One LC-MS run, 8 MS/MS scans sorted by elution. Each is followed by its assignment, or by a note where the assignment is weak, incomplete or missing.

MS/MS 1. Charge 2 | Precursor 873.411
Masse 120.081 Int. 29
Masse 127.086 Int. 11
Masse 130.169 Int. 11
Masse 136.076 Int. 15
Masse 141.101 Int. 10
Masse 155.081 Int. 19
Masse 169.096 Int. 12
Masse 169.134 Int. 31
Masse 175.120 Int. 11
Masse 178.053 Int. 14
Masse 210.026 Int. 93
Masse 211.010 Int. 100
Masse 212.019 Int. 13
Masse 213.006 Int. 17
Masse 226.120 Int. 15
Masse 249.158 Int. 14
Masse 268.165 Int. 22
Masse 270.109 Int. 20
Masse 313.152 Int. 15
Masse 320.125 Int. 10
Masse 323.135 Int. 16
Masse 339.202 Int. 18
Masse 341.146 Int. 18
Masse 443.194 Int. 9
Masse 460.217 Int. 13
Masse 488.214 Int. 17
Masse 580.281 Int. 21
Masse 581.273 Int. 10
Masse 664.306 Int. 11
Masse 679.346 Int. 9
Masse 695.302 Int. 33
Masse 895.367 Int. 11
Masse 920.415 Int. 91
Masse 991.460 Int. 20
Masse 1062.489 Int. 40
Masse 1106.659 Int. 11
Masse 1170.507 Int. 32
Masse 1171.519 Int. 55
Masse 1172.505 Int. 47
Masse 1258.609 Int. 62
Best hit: FDGPAPVAAPQN(+0.98)MNSTK (prob. 0.90); alternatively FDGPAPVAAPQNMN(+0.98)STK (prob. 0.05)
Formula: C75H116N20O26S | Calculated monoisotopic mass: 1744.8090 Da | From protein: Uncharacterized protein (LtaPh_3300100, A0A640KW45) | Residues whose order the peaks leave open: F1-G3, P4-A5, P6-V7, P10-Q11, M13-K17
Labelled peaks under the best match:
Masse 120.081 Int. 29 [imm. F]
Masse 127.086 Int. 11 [unassigned]
Masse 130.169 Int. 11 [unassigned]
Masse 136.076 Int. 15 [unassigned]
Masse 141.101 Int. 10 [unassigned]
Masse 155.081 Int. 19 [unassigned]
Masse 169.096 Int. 12 [unassigned]
Masse 169.134 Int. 31 [unassigned]
Masse 175.120 Int. 11 [unassigned]
Masse 178.053 Int. 14 [unassigned]
Masse 210.026 Int. 93 [unassigned]
Masse 211.010 Int. 100 [unassigned]
Masse 212.019 Int. 13 [unassigned]
Masse 213.006 Int. 17 [unassigned]
Masse 226.120 Int. 15 [GPA internal]
Masse 249.158 Int. 14 [unassigned]
Masse 268.165 Int. 22 [APV internal]
Masse 270.109 Int. 20 [DGP internal]
Masse 313.152 Int. 15 [unassigned]
Masse 320.125 Int. 10 [b3]
Masse 323.135 Int. 16 [unassigned]
Masse 339.202 Int. 18 [APVA internal]
Masse 341.146 Int. 18 [PQN(+0.98) internal]
Masse 443.194 Int. 9 [unassigned]
Masse 460.217 Int. 13 [a5]
Masse 488.214 Int. 17 [b5]
Masse 580.281 Int. 21 [y5]
Masse 581.273 Int. 10 [unassigned]
Masse 664.306 Int. 11 [unassigned]
Masse 679.346 Int. 9 [unassigned]
Masse 695.302 Int. 33 [y6]
Masse 895.367 Int. 11 [unassigned]
Masse 920.415 Int. 91 [y8]
Masse 991.460 Int. 20 [y9]
Masse 1062.489 Int. 40 [y10]
Masse 1106.659 Int. 11 [unassigned]
Masse 1170.507 Int. 32 [unassigned]
Masse 1171.519 Int. 55 [unassigned]
Masse 1172.505 Int. 47 [unassigned]
Masse 1258.609 Int. 62 [y12]

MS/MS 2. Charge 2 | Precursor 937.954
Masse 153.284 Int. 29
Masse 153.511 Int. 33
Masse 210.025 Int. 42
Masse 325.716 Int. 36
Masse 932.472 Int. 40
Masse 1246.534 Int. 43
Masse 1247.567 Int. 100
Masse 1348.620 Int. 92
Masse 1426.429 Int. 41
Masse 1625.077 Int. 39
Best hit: AAVDGITGEESN(+0.98)ALLEER (prob. 0.50)
Labelled peaks:
Masse 153.284 Int. 29 [unassigned]
Masse 153.511 Int. 33 [unassigned]
Masse 210.025 Int. 42 [unassigned]
Masse 325.716 Int. 36 [unassigned]
Masse 932.472 Int. 40 [y8]
Masse 1246.534 Int. 43 [unassigned]
Masse 1247.567 Int. 100 [y11]
Masse 1348.620 Int. 92 [y12]
Masse 1426.429 Int. 41 [unassigned]
Masse 1625.077 Int. 39 [unassigned]

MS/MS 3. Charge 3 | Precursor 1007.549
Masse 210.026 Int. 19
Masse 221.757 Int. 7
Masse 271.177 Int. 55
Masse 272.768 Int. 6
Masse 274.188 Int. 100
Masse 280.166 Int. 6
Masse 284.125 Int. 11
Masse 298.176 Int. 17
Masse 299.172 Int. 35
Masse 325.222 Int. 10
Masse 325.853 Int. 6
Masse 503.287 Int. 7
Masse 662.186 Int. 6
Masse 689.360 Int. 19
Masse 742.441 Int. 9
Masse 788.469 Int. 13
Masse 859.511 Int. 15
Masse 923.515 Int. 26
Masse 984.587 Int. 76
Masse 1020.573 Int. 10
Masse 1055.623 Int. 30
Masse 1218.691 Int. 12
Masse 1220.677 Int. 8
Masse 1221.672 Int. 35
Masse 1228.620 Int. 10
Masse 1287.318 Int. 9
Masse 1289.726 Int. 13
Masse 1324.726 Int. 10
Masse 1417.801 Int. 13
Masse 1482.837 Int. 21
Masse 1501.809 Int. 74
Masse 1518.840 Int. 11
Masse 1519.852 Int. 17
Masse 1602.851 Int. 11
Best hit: AAGVPVKHVSAGFPVTPDAYAPVGTKLDVR at M+1 (prob. 0.90)
Formula: C138H219N37O39 | Calculated monoisotopic mass: 3018.6291 Da | From protein: Large ribosomal subunit protein uL3m (LtaPh_2900300, A0A640KS05) | Residues whose order the peaks leave open: A1-V4, P5-V9, S10-F13, P14-V15, P17-D18, P22-V23, G24-D28, V29-R30
Labelled peaks:
Masse 210.026 Int. 19 [unassigned]
Masse 221.757 Int. 7 [unassigned]
Masse 271.177 Int. 55 [a4]
Masse 272.768 Int. 6 [unassigned]
Masse 274.188 Int. 100 [y2]
Masse 280.166 Int. 6 [PVT-H2O internal]
Masse 284.125 Int. 11 [PDA internal]
Masse 298.176 Int. 17 [PVT internal]
Masse 299.172 Int. 35 [b4]
Masse 325.222 Int. 10 [PVK internal]
Masse 325.853 Int. 6 [unassigned]
Masse 503.287 Int. 7 [unassigned]
Masse 662.186 Int. 6 [unassigned]
Masse 689.360 Int. 19 [unassigned]
Masse 742.441 Int. 9 [b8-H2O]
Masse 788.469 Int. 13 [y7]
Masse 859.511 Int. 15 [b9]
Masse 923.515 Int. 26 [unassigned]
Masse 984.587 Int. 76 [y9]
Masse 1020.573 Int. 10 [unassigned]
Masse 1055.623 Int. 30 [y10]
Masse 1218.691 Int. 12 [y11]
Masse 1220.677 Int. 8 [unassigned]
Masse 1221.672 Int. 35 [b13]
Masse 1228.620 Int. 10 [unassigned]
Masse 1287.318 Int. 9 [unassigned]
Masse 1289.726 Int. 13 [y12]
Masse 1324.726 Int. 10 [unassigned]
Masse 1417.801 Int. 13 [b15]
Masse 1482.837 Int. 21 [unassigned]
Masse 1501.809 Int. 74 [y14]
Masse 1518.840 Int. 11 [b16]
Masse 1519.852 Int. 17 [b16 isotope]
Masse 1602.851 Int. 11 [y15]

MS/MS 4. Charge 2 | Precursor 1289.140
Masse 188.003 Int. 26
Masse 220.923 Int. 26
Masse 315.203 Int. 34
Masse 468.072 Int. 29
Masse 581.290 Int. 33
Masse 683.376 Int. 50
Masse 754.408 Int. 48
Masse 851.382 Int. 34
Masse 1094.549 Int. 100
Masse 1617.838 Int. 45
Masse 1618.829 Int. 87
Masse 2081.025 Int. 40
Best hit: GLGGGGGAVMMAPAAAAAAPAGDAPAAEAPK at M+1 (prob. 0.60)
Labelled peaks:
Masse 188.003 Int. 26 [unassigned]
Masse 220.923 Int. 26 [unassigned]
Masse 315.203 Int. 34 [y3]
Masse 468.072 Int. 29 [unassigned]
Masse 581.290 Int. 33 [unassigned]
Masse 683.376 Int. 50 [y7]
Masse 754.408 Int. 48 [y8]
Masse 851.382 Int. 34 [unassigned]
Masse 1094.549 Int. 100 [y12]
Masse 1617.838 Int. 45 [y19]
Masse 1618.829 Int. 87 [y19 isotope]
Masse 2081.025 Int. 40 [unassigned]

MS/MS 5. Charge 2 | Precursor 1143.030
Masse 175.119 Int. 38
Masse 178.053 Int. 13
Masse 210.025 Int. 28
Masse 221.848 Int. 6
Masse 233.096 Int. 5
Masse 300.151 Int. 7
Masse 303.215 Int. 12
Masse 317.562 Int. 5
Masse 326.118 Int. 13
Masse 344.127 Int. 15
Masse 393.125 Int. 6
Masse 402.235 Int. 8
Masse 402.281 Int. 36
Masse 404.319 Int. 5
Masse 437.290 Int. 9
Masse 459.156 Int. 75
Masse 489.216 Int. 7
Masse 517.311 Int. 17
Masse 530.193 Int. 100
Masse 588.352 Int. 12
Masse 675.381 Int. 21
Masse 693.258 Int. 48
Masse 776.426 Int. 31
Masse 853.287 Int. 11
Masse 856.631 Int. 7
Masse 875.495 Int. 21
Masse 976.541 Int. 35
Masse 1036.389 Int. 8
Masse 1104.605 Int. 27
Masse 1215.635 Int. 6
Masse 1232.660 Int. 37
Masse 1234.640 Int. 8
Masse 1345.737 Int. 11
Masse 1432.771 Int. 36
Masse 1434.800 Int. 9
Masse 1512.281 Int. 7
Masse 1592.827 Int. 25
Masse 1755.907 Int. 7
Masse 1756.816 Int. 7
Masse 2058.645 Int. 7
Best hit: C(+39.99)SLDAYC(+57.02)SLQQTVTSADVKR (prob. 0.70)
Labelled peaks:
Masse 175.119 Int. 38 [y1]
Masse 178.053 Int. 13 [unassigned]
Masse 210.025 Int. 28 [unassigned]
Masse 221.848 Int. 6 [unassigned]
Masse 233.096 Int. 5 [unassigned]
Masse 300.151 Int. 7 [unassigned]
Masse 303.215 Int. 12 [y2]
Masse 317.562 Int. 5 [unassigned]
Masse 326.118 Int. 13 [b3-H2O]
Masse 344.127 Int. 15 [b3]
Masse 393.125 Int. 6 [unassigned]
Masse 402.235 Int. 8 [unassigned]
Masse 402.281 Int. 36 [y3]
Masse 404.319 Int. 5 [unassigned]
Masse 437.290 Int. 9 [unassigned]
Masse 459.156 Int. 75 [b4]
Masse 489.216 Int. 7 [C(+57.02)SLQ internal]
Masse 517.311 Int. 17 [y4]
Masse 530.193 Int. 100 [b5]
Masse 588.352 Int. 12 [y5]
Masse 675.381 Int. 21 [y6]
Masse 693.258 Int. 48 [b6]
Masse 776.426 Int. 31 [y7]
Masse 853.287 Int. 11 [b7]
Masse 856.631 Int. 7 [unassigned]
Masse 875.495 Int. 21 [y8]
Masse 976.541 Int. 35 [y9]
Masse 1036.389 Int. 8 [unassigned]
Masse 1104.605 Int. 27 [y10]
Masse 1215.635 Int. 6 [y11-NH3]
Masse 1232.660 Int. 37 [y11]
Masse 1234.640 Int. 8 [unassigned]
Masse 1345.737 Int. 11 [y12]
Masse 1432.771 Int. 36 [y13]
Masse 1434.800 Int. 9 [unassigned]
Masse 1512.281 Int. 7 [unassigned]
Masse 1592.827 Int. 25 [y14]
Masse 1755.907 Int. 7 [unassigned]
Masse 1756.816 Int. 7 [unassigned]
Masse 2058.645 Int. 7 [unassigned]

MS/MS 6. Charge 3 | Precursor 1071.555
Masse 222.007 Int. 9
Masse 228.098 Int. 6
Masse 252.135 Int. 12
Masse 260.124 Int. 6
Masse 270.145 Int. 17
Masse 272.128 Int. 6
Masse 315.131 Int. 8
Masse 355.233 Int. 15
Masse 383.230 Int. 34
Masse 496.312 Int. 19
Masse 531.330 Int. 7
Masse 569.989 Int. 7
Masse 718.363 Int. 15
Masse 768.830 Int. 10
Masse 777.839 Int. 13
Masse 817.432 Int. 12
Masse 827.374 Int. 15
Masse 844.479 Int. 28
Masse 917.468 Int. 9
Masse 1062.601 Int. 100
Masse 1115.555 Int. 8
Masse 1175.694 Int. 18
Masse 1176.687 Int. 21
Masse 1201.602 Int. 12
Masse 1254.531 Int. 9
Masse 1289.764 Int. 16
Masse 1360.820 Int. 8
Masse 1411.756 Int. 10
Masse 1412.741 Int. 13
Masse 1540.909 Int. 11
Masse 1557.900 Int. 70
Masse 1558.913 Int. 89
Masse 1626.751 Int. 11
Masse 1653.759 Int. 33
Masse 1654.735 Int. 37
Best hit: ASSSTTSATHDAHGATAVPTAIIPFSSLWVVK at M+2 (prob. 0.60)
Labelled peaks:
Masse 222.007 Int. 9 [unassigned]
Masse 228.098 Int. 6 [b3-H2O]
Masse 252.135 Int. 12 [PTA-H2O internal]
Masse 260.124 Int. 6 [TSA internal]
Masse 270.145 Int. 17 [PTA internal]
Masse 272.128 Int. 6 [unassigned]
Masse 315.131 Int. 8 [b4-H2O]
Masse 355.233 Int. 15 [unassigned]
Masse 383.230 Int. 34 [PTAI internal]
Masse 496.312 Int. 19 [PTAII internal]
Masse 531.330 Int. 7 [y4]
Masse 569.989 Int. 7 [unassigned]
Masse 718.363 Int. 15 [unassigned]
Masse 768.830 Int. 10 [b17-H2O 2+]
Masse 777.839 Int. 13 [b17 2+]
Masse 817.432 Int. 12 [unassigned]
Masse 827.374 Int. 15 [b18 2+]
Masse 844.479 Int. 28 [unassigned]
Masse 917.468 Int. 9 [unassigned]
Masse 1062.601 Int. 100 [y9]
Masse 1115.555 Int. 8 [unassigned]
Masse 1175.694 Int. 18 [y10]
Masse 1176.687 Int. 21 [unassigned]
Masse 1201.602 Int. 12 [unassigned]
Masse 1254.531 Int. 9 [b13]
Masse 1289.764 Int. 16 [unassigned]
Masse 1360.820 Int. 8 [unassigned]
Masse 1411.756 Int. 10 [unassigned]
Masse 1412.741 Int. 13 [unassigned]
Masse 1540.909 Int. 11 [unassigned]
Masse 1557.900 Int. 70 [y14]
Masse 1558.913 Int. 89 [y14 isotope]
Masse 1626.751 Int. 11 [unassigned]
Masse 1653.759 Int. 33 [b18]
Masse 1654.735 Int. 37 [unassigned]

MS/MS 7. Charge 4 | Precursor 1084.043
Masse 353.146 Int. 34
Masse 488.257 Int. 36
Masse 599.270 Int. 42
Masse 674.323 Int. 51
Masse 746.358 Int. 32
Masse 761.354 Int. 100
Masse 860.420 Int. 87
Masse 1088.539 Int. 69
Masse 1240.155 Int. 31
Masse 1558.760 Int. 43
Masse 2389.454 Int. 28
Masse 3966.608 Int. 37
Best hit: VQIAGRYPYFSPDYEIKPWIWYPGDTVEVVSGEGAGQR at M+3 (prob. 0.60)
Labelled peaks:
Masse 353.146 Int. 34 [unassigned]
Masse 488.257 Int. 36 [y5]
Masse 599.270 Int. 42 [PGDTVE internal]
Masse 674.323 Int. 51 [y7]
Masse 746.358 Int. 32 [unassigned]
Masse 761.354 Int. 100 [y8]
Masse 860.420 Int. 87 [y9]
Masse 1088.539 Int. 69 [y11]
Masse 1240.155 Int. 31 [unassigned]
Masse 1558.760 Int. 43 [unassigned]
Masse 2389.454 Int. 28 [unassigned]
Masse 3966.608 Int. 37 [unassigned]

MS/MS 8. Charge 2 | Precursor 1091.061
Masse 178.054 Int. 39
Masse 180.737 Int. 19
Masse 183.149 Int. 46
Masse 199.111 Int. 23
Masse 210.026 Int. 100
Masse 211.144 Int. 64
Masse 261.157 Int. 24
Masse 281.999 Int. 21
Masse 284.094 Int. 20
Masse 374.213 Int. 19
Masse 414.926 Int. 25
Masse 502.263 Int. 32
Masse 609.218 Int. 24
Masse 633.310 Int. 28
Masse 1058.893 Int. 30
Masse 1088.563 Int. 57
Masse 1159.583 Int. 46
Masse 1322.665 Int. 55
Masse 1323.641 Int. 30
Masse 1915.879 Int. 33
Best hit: ATPLYQALYAPTGSLWWNK at M+1 (prob. 0.85)
Formula: C105H150N24O27 | Calculated monoisotopic mass: 2179.1102 Da | From protein: Uncharacterized protein (LtaPh_3522700, A0A640KYY4) | Residues whose order the peaks leave open: A1-L8, P11-L15, N18-K19
Labelled peaks:
Masse 178.054 Int. 39 [unassigned]
Masse 180.737 Int. 19 [unassigned]
Masse 183.149 Int. 46 [unassigned]
Masse 199.111 Int. 23 [unassigned]
Masse 210.026 Int. 100 [unassigned]
Masse 211.144 Int. 64 [unassigned]
Masse 261.157 Int. 24 [y2]
Masse 281.999 Int. 21 [unassigned]
Masse 284.094 Int. 20 [unassigned]
Masse 374.213 Int. 19 [unassigned]
Masse 414.926 Int. 25 [unassigned]
Masse 502.263 Int. 32 [unassigned]
Masse 609.218 Int. 24 [unassigned]
Masse 633.310 Int. 28 [y4]
Masse 1058.893 Int. 30 [unassigned]
Masse 1088.563 Int. 57 [y9]
Masse 1159.583 Int. 46 [y10]
Masse 1322.665 Int. 55 [y11]
Masse 1323.641 Int. 30 [unassigned]
Masse 1915.879 Int. 33 [unassigned]

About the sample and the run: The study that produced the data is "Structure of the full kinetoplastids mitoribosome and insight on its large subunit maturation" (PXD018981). Species in the dataset: Leishmania tarentolae and Trypanosoma cruzi cruzi. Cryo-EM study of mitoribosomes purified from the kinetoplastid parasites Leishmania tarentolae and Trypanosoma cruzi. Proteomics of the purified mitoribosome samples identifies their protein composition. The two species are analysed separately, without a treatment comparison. Proteins were cut into peptides with trypsin. Data acquired on Q Exactive.